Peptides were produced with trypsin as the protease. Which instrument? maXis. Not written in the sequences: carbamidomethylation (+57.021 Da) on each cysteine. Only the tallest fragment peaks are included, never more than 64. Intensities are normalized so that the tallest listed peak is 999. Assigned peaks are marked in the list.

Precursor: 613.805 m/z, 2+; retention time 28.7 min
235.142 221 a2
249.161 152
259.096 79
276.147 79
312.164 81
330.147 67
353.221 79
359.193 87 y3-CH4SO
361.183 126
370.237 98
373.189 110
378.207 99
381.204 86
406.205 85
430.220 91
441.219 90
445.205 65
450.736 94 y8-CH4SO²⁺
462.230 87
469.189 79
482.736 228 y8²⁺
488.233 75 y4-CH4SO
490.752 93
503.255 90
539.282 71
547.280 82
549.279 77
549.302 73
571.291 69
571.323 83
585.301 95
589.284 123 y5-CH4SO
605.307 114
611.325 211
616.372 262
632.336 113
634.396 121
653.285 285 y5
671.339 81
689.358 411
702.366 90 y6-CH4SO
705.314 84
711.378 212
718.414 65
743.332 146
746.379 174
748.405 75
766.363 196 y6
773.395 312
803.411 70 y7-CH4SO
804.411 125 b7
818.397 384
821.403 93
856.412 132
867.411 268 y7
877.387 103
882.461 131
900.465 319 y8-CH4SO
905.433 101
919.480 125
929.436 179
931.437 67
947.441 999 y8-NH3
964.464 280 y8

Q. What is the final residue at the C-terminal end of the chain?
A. Lysine [K].

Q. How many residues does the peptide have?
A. A total of 10 residues.

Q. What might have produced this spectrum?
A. YVPTITEEM(ox)K
Match confidence: 98%